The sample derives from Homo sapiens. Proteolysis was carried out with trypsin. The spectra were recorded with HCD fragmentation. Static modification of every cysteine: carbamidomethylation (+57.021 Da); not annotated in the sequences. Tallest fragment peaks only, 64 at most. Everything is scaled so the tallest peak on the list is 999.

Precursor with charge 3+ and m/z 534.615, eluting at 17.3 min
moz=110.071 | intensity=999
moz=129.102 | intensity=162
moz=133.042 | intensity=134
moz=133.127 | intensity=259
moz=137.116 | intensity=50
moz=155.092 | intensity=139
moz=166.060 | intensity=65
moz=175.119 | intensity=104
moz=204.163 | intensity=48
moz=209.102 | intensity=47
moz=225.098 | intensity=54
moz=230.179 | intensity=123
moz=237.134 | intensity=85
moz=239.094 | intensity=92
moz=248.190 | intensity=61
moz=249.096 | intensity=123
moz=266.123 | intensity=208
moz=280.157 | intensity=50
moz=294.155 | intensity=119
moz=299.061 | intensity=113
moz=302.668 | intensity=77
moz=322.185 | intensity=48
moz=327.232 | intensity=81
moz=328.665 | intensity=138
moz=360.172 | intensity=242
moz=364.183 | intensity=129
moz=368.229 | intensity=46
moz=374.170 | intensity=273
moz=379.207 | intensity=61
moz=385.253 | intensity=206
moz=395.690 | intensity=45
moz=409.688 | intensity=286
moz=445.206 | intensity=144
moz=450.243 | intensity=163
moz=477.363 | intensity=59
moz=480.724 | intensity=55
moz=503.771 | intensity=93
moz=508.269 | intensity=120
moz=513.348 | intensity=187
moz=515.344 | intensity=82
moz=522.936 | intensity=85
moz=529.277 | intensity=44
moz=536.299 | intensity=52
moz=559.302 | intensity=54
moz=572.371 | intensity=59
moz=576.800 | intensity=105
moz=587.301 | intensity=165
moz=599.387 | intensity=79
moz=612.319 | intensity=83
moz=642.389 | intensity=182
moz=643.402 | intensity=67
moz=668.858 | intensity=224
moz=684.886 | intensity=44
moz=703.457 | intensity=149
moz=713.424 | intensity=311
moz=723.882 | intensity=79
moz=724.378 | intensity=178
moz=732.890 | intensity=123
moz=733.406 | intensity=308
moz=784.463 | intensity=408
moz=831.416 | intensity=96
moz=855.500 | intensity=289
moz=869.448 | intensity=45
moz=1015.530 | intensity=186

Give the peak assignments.
175.119 → y1 +R
385.253 → y3 +PL
513.348 → y4 +K
642.389 → y5 +E
713.424 → y6 +A
784.463 → y7 +A
855.500 → y8 +A
1015.530 → y9 +C
508.269 → y9++
576.800 → y10++ +H
612.319 → y11++ +A
668.858 → y12++ +L
732.890 → y13++ +Q
266.123 → b2 +HQ
379.207 → b3 +L
450.243 → b4 +A
587.301 → b5 +H
294.155 → b5++
374.170 → b6++ +C
409.688 → b7++ +A
445.206 → b8++ +A
480.724 → b9++ +A
368.229 → y3-NH3
723.882 → y13-H2O++
724.378 → y13-NH3++
249.096 → b2-NH3
209.102 → internal AH
322.185 → internal LAH
110.071 → imm. H
133.042 → imm. C(cam)

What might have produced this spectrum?
HQLAHCAAAEKPLR
ID confidence: confident

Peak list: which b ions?
b2, b3, b4, b5, b6, b7, b8 and b9.

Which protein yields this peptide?
Zinc finger protein 319 (ZNF319, Q9P2F9), residues 446 to 459.

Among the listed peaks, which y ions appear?
y1, y3, y4, y5, y6, y7, y8, y9, y10, y11, y12 and y13.

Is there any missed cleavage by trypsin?
Zero.